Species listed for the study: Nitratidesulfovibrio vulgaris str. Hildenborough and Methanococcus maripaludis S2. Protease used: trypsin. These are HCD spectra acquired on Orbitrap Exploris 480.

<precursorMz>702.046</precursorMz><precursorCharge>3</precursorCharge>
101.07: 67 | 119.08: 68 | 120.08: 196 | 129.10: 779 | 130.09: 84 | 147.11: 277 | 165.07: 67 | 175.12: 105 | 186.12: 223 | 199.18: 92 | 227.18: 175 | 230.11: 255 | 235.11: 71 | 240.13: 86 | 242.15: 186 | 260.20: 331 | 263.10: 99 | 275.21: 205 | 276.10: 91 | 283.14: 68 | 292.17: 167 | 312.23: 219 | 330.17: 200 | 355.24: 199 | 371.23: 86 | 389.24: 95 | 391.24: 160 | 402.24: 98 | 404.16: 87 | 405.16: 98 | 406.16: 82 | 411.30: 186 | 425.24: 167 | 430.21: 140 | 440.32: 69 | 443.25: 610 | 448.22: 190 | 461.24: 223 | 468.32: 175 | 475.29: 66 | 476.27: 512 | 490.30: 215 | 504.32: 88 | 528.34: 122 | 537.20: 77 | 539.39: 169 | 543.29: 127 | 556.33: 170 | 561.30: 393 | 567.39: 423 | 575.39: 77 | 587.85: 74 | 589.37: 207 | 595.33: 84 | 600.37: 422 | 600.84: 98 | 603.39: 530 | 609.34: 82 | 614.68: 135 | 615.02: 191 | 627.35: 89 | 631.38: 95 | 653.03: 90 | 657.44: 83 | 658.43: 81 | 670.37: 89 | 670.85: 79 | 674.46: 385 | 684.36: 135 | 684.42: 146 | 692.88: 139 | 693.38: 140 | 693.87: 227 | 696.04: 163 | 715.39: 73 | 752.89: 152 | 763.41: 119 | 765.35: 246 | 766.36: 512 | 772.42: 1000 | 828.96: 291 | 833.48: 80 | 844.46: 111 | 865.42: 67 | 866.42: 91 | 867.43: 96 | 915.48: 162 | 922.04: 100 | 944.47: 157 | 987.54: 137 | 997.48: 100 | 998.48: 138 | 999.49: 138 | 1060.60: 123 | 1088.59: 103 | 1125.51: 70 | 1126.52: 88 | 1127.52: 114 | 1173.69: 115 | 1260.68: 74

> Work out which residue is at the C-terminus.
Lysine (K).

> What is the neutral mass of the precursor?
The neutral mass is 2103.116 Da, from (m/z − 1.00728) × 3.

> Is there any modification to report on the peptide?
No reportable modification.

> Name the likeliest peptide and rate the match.
FDGKLPSVATTGSKDPVEKK
Confidence: 90%
Also possible: none in contention

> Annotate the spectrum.
  120.08 immonium F
  129.10 y1-H2O
  130.09 y1-NH3
  147.11 y1
  235.11 a2
  263.10 b2
  275.21 y2
  430.21 b4-H2O
  448.22 b4
  543.29 b5-H2O
  561.30 b5
  595.33 y11++
  600.37 y5
  614.68 y18+++
  615.02 y18+++ M+1
  653.03 y19+++
  696.04 precursor-H2O+++
  752.89 b15++
  763.41 y15-H2O++
  772.42 y15++
  828.96 y16++
  844.46 b8
  987.54 y9
  1088.59 y10
  1260.68 y12